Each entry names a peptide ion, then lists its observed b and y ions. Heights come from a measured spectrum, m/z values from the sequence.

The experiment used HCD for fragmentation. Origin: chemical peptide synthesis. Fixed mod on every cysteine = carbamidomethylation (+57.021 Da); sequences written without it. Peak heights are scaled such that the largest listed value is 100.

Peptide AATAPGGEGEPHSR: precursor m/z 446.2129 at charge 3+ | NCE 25
143.081 <5> = b2,
175.119 <2> = y1,
244.129 <8> = b3,
248.635 <4> = y4(2+),
262.151 <1> = y2,
315.166 <3> = b4,
434.699 <2> = y8(2+),
463.210 <5> = y9(2+),
496.263 <9> = y4,
511.736 <100> = y10(2+),
547.255 <9> = y11(2+),
597.779 <2> = y12(2+),
682.327 <5> = y6,
868.391 <1> = y8,
925.412 <4> = y9

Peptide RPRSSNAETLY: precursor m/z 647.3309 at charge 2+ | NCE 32
182.081 <80> = y1,
254.161 <14> = b2,
295.165 <25> = y2,
349.688 <17> = b6(2+),
449.728 <75> = b8(2+),
500.252 <100> = b9(2+),
556.794 <65> = b10(2+),
1040.501 <14> = y9,
1137.553 <24> = y10

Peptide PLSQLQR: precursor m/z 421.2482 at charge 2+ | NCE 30
175.119 <19> = y1,
211.144 <20> = b2,
298.176 <3> = b3,
303.178 <4> = y2,
416.262 <7> = y3,
544.320 <9> = y4,
631.352 <100> = y5,
744.436 <47> = y6

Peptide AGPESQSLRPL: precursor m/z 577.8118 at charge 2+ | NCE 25
129.066 <2> = b2,
226.119 <4> = b3,
229.155 <31> = y2,
355.161 <9> = b4,
357.219 <1> = y6(2+),
385.256 <16> = y3,
442.193 <6> = b5,
463.738 <5> = b9(2+),
498.340 <8> = y4,
512.265 <2> = b10(2+),
513.783 <100> = y9(2+),
542.293 <17> = y10(2+),
570.252 <4> = b6,
585.372 <26> = y5,
657.284 <1> = b7,
713.430 <18> = y6,
770.368 <3> = b8,
800.462 <32> = y7,
926.469 <22> = b9,
929.505 <7> = y8,
1026.558 <3> = y9,
1083.579 <1> = y10

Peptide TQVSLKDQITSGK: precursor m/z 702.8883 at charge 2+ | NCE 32
147.113 <16> = y1,
204.134 <15> = y2,
230.114 <100> = b2,
291.166 <37> = y3,
329.182 <17> = b3,
392.214 <20> = y4,
416.214 <6> = b4,
438.743 <2> = y8(2+),
450.743 <1> = b8(2+),
495.285 <3> = y9(2+),
505.298 <4> = y5,
529.298 <1> = b5,
538.801 <10> = y10(2+),
588.335 <25> = y11(2+),
633.357 <7> = y6,
652.364 <5> = y12(2+),
657.393 <2> = b6,
748.384 <19> = y7,
772.420 <6> = b7,
876.479 <22> = y8,
900.479 <4> = b8,
989.563 <13> = y9,
1013.563 <4> = b9,
1076.595 <44> = y10,
1114.610 <2> = b10,
1175.663 <31> = y11,
1201.642 <1> = b11

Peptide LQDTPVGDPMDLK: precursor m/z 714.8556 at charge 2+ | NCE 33
147.113 <8> = y1,
242.150 <58> = b2,
260.197 <15> = y2,
357.177 <26> = b3,
375.224 <8> = y3,
458.225 <15> = b4,
486.247 <8> = y9(2+),
506.264 <2> = y4,
536.771 <2> = y10(2+),
555.277 <1> = b5,
603.317 <100> = y5,
654.346 <2> = b6,
658.314 <1> = y12(2+),
711.367 <1> = b7,
718.344 <5> = y6,
775.365 <23> = y7,
826.394 <3> = b8,
874.434 <7> = y8,
971.487 <81> = y9,
1072.534 <15> = y10,
1187.561 <33> = y11

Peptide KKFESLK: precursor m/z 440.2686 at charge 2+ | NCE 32
147.113 <79> = y1,
257.197 <12> = b2,
260.197 <21> = y2,
347.229 <26> = y3,
376.221 <5> = y6(2+),
404.266 <2> = b3,
476.271 <46> = y4,
533.308 <5> = b4,
620.340 <7> = b5,
623.340 <100> = y5,
733.424 <21> = b6,
751.435 <89> = y6